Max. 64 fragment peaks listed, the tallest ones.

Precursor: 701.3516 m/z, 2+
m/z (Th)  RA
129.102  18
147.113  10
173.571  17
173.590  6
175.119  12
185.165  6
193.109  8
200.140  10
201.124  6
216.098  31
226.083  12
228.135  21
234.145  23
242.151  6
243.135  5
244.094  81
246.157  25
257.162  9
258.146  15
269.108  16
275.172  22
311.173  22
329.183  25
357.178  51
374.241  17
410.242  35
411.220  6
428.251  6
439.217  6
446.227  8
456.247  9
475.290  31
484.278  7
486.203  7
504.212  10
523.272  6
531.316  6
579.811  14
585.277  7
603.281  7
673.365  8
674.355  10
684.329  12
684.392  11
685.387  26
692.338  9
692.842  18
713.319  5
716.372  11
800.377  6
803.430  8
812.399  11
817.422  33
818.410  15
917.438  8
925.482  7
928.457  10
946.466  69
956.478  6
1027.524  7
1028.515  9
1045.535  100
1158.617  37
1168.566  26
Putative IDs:
- NEIVETNRPDSK 99%
PTMs: none; Monoisotopic mass: 1400.6896 Da; Bond coverage: 9 of 11; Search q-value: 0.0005; Species: Mus musculus; Neutral mass: 1400.689 Da; Cleavage: one end was not made by the enzyme
Peak labels:
1045.535,y9
244.094,b2
946.466,y8
357.178,b3
1158.617,y10
817.422,y7
216.098,a2
1168.566,b10
329.183,a3
234.145,y2
129.102,y1-H2O
692.842,precursor-NH3(2+)
579.811,y10(2+)
226.083,b2-H2O
716.372,y6
147.113,y1
928.457,y8-H2O
1028.515,y9-NH3
456.247,b4
446.227,y4
1027.524,y9-H2O
439.217,b4-NH3
523.272,y9(2+)
428.251,a4
800.377,b7
956.478,b8
243.135,int(EI)

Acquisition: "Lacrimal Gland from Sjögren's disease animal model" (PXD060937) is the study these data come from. The material is from Mus musculus. Recorded for this sample: material: lacrimal gland; strain: BALB/c; health: healthy control; time: 38 weeks of age; extract: urea lysate, S-Trap tryptic digest. Protein digestion was performed with trypsin. For these measurements the instrument was Orbitrap Fusion ETD and fragmentation was done by HCD.